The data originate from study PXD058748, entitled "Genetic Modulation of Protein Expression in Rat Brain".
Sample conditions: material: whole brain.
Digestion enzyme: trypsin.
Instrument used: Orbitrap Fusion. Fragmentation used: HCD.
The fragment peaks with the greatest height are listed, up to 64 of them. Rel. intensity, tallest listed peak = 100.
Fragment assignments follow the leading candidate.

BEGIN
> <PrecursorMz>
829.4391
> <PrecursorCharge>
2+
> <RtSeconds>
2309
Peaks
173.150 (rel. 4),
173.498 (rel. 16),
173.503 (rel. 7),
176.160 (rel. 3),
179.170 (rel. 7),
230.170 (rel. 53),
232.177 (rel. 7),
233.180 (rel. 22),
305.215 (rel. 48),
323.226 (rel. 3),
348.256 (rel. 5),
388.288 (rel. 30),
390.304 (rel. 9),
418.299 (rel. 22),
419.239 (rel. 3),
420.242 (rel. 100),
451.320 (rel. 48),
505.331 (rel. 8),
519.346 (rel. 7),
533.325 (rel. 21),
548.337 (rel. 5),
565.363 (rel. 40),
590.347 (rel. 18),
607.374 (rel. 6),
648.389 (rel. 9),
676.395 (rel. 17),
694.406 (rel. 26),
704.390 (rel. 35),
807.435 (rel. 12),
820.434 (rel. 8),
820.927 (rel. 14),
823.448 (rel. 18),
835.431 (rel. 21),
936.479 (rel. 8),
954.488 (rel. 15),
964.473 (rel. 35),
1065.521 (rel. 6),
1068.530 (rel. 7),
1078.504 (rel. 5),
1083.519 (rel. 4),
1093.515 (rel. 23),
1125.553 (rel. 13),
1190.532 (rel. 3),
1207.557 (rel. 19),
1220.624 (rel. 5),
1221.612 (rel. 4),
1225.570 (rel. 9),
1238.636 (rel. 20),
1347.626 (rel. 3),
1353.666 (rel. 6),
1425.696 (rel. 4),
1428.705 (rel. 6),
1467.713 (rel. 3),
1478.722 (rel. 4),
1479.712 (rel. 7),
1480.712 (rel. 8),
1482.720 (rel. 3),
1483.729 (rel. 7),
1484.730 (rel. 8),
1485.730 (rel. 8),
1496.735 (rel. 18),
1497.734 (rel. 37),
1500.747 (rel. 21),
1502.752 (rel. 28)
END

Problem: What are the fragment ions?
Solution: y1 = 451.320; y2 = 565.363; y3 = 694.406; y4 = 823.448; y5 = 954.488; y6 = 1068.530; y7 = 1125.553; y8 = 1238.636; b1 = 420.242; b2 = 533.325; b3 = 590.347; b4 = 704.390; b5 = 835.431; b6 = 964.473; b7 = 1093.515; b8 = 1207.557; y2-17 = 548.337; y3-18 = 676.395; y5-18 = 936.479; y8-18 = 1220.624; y8-17 = 1221.612; b8-17 = 1190.532; a2 = 505.331; a5 = 807.435; a7 = 1065.521; precursor-18(2+) = 820.434; precursor-17(2+) = 820.927; whole tag = 305.215

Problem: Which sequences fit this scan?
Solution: [TMTpro]-DLGNMEENK[TMTpro]
Chance of being right: 99%
Alternatives: none found

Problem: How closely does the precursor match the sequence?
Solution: Computed m/z 829.4392, giving -0.1 ppm error.

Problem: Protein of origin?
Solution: CD166 antigen (Alcam, O35112), residues 564 to 572.

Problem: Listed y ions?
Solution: y1, y2, y3, y4, y5, y6, y7 and y8.

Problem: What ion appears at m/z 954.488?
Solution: m/z 954.488 is due to y5, that is, the last 5 residues (MEENK), charge 1+.